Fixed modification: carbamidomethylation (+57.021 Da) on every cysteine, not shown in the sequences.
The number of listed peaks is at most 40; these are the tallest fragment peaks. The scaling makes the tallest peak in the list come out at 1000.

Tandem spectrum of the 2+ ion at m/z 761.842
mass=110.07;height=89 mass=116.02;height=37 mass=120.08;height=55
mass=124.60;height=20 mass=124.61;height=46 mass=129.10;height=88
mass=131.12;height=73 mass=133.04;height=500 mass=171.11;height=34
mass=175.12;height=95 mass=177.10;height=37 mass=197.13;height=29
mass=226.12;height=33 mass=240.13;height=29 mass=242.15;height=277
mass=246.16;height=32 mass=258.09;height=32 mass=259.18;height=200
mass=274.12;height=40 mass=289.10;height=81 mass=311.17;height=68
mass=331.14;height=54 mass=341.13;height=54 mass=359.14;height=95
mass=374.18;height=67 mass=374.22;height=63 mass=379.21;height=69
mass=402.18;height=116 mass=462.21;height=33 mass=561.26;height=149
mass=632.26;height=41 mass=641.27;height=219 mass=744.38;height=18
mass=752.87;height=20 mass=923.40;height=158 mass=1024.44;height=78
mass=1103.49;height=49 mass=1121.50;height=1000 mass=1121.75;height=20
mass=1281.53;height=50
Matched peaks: {"immonium C(cam)": 133.04, "GL internal": 171.11, "y1": 175.12, "b3": 242.15, "y2": 246.16, "CP internal": 258.09, "LC internal": 274.12, "GLC internal": 331.14, "CPT-18 internal": 341.13, "CPT internal": 359.14, "a4": 374.18, "y3": 374.22, "b4": 402.18, "y7^2+": 462.21, "y9^2+": 561.26, "y10-18^2+": 632.26, "y10^2+": 641.27, "y7": 923.40, "y8": 1024.44, "y9-18": 1103.49, "y9": 1121.50, "y10": 1281.53}
Assignment: AGLCPTCPYEQAR (confidence 99%)
Modifications: only the fixed ones | Explained intensity: 76% | Bonds covered: 7 of 12 | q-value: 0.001 | Species: Nematostella vectensis | Observed mass: 1521.669 Da | Specificity: one end was not made by the enzyme | Residues whose order the peaks leave open: A1-L3, C7-E10

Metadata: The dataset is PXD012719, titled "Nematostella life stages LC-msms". Sample source (organism): Nematostella vectensis. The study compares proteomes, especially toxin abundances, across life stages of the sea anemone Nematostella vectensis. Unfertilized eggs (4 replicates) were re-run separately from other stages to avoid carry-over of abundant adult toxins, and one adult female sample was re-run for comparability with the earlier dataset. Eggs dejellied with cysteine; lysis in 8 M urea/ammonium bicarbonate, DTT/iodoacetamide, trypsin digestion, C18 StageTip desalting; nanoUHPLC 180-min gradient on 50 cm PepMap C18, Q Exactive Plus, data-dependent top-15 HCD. enzyme=trypsin. The fragments were produced by HCD.